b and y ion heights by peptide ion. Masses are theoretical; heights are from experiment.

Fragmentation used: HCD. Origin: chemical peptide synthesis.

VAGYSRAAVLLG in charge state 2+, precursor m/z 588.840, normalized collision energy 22
{988.557, 100} [b10];{494.782, 97} [b10²⁺];{189.123, 62} [y2];
{551.324, 53} [b11²⁺];{875.473, 53} [b9];{438.240, 30} [b9²⁺];
{302.207, 19} [y3];{1006.568, 17} [y10];{171.113, 14} [b2];
{776.405, 14} [b8];{786.483, 6} [y8];{401.276, 5} [y4];
{388.706, 4} [b8²⁺];{228.134, 3} [b3];{391.198, 3} [b4];
{705.368, 3} [b7];{1077.605, 3} [y11];{634.331, 2} [b6];
{699.451, 1} [y7];{949.547, 1} [y9]

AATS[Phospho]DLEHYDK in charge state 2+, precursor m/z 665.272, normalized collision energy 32
{562.262, 100} [y4];{425.203, 87} [y3];{143.081, 79} [b2];
{262.140, 69} [y2];{147.113, 58} [y1];{691.305, 58} [y5];
{804.389, 57} [y6];{919.416, 46} [y7];{244.129, 26} [b3];
{1086.414, 17} [y8];{402.698, 15} [y6²⁺]

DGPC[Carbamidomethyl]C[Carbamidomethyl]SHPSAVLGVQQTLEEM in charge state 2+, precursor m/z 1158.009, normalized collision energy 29
{1281.535, 100} [b12];{897.898, 92} [b17²⁺];{1168.451, 84} [b11];
{1437.625, 76} [b14];{814.261, 72} [b7];{847.375, 60} [b16²⁺];
{1018.962, 56} [b19²⁺];{669.782, 48} [b13²⁺];{783.345, 48} [b15²⁺];
{719.316, 40} [b14²⁺];{878.392, 40} [y7];{1069.383, 32} [b10];
{150.058, 28} [y1];{954.441, 28} [b18²⁺];{279.101, 24} [y2];
{521.228, 24} [y4];{622.275, 24} [y5];{1083.483, 24} [b20²⁺];
{1147.566, 24} [y10];{1338.557, 24} [b13];{750.334, 20} [y6];
{408.144, 16} [y3];{1071.984, 16} [y19²⁺];{641.271, 12} [b12²⁺];
{1565.683, 12} [b15]

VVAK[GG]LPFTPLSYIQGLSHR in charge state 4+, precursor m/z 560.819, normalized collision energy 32
{635.849, 100} [y11²⁺];{697.374, 82} [y6];{569.315, 80} [y5];
{1060.553, 52} [y9];{199.144, 44} [b2];{810.458, 37} [y7];
{686.373, 34} [y12²⁺];{399.210, 32} [y3];{1270.690, 31} [y11];
{808.433, 29} [y14²⁺];{530.780, 23} [y9²⁺];{973.521, 23} [y8];
{175.119, 21} [y1];{772.448, 21} [b13²⁺];{424.235, 18} [y11³⁺];
{864.975, 17} [y15²⁺];{587.322, 12} [y10²⁺];{312.178, 11} [y2];
{512.294, 11} [y4];{625.403, 11} [b5];{285.161, 8} [y5²⁺];
{970.572, 8} [b8];{1173.637, 8} [y10];{539.291, 7} [y14³⁺];
{759.907, 6} [y13²⁺];{200.109, 5} [y3²⁺];{270.181, 5} [b3];
{405.733, 5} [y7²⁺];{714.400, 5} [y18³⁺]

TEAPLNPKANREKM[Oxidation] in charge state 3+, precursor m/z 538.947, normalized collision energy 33
{692.872, 100} [y12²⁺];{657.353, 74} [y11²⁺];{231.098, 58} [b2];
{552.285, 17} [y9²⁺];{989.520, 17} [y8];{495.263, 12} [y8²⁺];
{757.393, 11} [y13²⁺];{302.135, 8} [b3];{608.827, 7} [y10²⁺];
{764.372, 5} [y6];{166.053, 4} [y1];{1103.563, 4} [y9];
{725.394, 3} [b13²⁺];{446.737, 2} [y7²⁺];{892.467, 2} [y7]

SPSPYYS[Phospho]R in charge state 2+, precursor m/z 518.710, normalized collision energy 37
{185.092, 100} [b2];{175.119, 27} [y1];{272.124, 27} [b3];
{369.177, 7} [b4];{765.297, 6} [y5]

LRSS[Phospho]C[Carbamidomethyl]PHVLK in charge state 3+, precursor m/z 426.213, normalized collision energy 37
{147.113, 100} [y1];{684.253, 49} [b5];{260.197, 38} [y2];
{459.686, 32} [b7²⁺];{377.207, 23} [y6²⁺];{593.377, 22} [y5];
{270.192, 21} [b2];{359.265, 20} [y3];{496.324, 19} [y4];
{297.192, 14} [y5²⁺];{781.306, 14} [b6];{918.365, 7} [b7];
{248.666, 5} [y4²⁺]

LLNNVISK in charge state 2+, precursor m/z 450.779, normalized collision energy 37
{234.145, 100} [y2];{674.383, 98} [y6];{347.229, 89} [y3];
{787.467, 39} [y7];{147.113, 35} [y1];{227.175, 35} [b2];
{560.340, 26} [y5];{446.297, 24} [y4];{554.330, 9} [b5];
{455.261, 7} [b4];{341.218, 4} [b3]